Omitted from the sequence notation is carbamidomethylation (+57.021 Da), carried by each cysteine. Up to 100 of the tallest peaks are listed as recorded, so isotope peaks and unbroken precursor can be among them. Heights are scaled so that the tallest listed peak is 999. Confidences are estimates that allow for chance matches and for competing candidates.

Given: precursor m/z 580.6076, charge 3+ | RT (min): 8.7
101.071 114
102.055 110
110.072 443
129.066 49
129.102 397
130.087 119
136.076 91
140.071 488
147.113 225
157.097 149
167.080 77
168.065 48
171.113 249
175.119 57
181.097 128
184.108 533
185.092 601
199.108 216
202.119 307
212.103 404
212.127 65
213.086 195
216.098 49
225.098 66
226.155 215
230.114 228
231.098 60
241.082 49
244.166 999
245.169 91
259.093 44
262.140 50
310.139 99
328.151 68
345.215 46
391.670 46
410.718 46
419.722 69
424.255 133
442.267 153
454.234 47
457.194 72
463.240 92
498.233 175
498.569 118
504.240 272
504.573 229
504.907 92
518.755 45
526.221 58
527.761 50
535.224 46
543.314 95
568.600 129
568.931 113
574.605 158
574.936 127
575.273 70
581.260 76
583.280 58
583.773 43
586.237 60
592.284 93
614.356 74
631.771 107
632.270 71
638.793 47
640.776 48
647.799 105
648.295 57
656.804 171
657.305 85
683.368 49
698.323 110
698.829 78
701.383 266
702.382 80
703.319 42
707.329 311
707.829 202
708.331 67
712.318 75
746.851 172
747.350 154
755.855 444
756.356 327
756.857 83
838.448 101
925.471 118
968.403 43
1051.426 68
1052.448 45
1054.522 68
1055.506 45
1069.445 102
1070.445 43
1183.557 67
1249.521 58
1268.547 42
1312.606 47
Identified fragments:
  147.11 y1
  244.17 y2
  345.22 y3
  442.27 y4
  543.31 y5
  614.36 y6
  701.38 y7
  838.45 y8
  419.72 y8++
  925.47 y9
  463.24 y9++
  1054.52 y10
  527.76 y10++
  1183.56 y11
  592.28 y11++
  1312.61 y12
  656.80 y12++
  707.33 y13++
  755.86 y14++
  504.24 y14+++
  230.11 b2
  129.10 y1-H2O
  130.09 y1-NH3
  226.16 y2-H2O
  424.26 y4-H2O
  683.37 y7-H2O
  410.72 y8-H2O++
  454.23 y9-H2O++
  518.76 y10-H2O++
  583.28 y11-H2O++
  583.77 y11-NH3++
  647.80 y12-H2O++
  698.32 y13-H2O++
  746.85 y14-H2O++
  212.10 b2-H2O
  213.09 b2-NH3
  310.14 b3-NH3
  640.78 b12-H2O++
  101.07 a1
  202.12 a2
  574.61 precursor-H2O+++
  171.11 internal-TP-CO
  181.10 internal-TP-H2O
  199.11 internal-TP
  225.10 internal-SH
  231.10 internal-TE
  241.08 internal-EE-H2O
  259.09 internal-EE
  328.15 internal-PTE
  457.19 internal-PTEE
  586.24 internal-PTEEE
  102.06 immonium E
  110.07 immonium H
  245.17 y2 iso1
  504.57 y14+++ iso1
  504.91 y14+++ iso2
  574.94 precursor-H2O+++ iso1
  575.27 precursor-H2O+++ iso2
  657.31 y12++ iso1
  698.83 y13-H2O++ iso1
  702.38 y7 iso1
  707.83 y13++ iso1
  708.33 y13++ iso2
  747.35 y14-H2O++ iso1
  756.36 y14++ iso1
  756.86 y14++ iso2
Putative peptide: QTPTEEESHSATPTPK - 0.99
Mods: none
Formula: C72H114N20O30
Monoisotopic mass: 1738.8010 Da
Error: -0.0 ppm
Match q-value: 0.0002
Observed mass: 1738.801 Da
Residues whose order the peaks leave open: Q1-T2

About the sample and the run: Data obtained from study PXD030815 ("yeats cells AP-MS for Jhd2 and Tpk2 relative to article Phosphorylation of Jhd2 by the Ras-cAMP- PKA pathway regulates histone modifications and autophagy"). Taxon: Saccharomyces cerevisiae. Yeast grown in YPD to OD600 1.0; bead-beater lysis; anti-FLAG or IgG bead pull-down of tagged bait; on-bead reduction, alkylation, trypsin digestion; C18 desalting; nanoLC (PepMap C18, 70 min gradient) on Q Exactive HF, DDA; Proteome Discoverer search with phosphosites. Recorded for this sample: material: affinity-purified protein complexes from cell lysate; medium: YPD rich medium; time: grown to OD600 1.0; extract: anti-FLAG or IgG bead affinity purification, on-bead trypsin digest. The peptides result from digestion with trypsin. Instrument used: Q Exactive HF. Fragmentation used: HCD.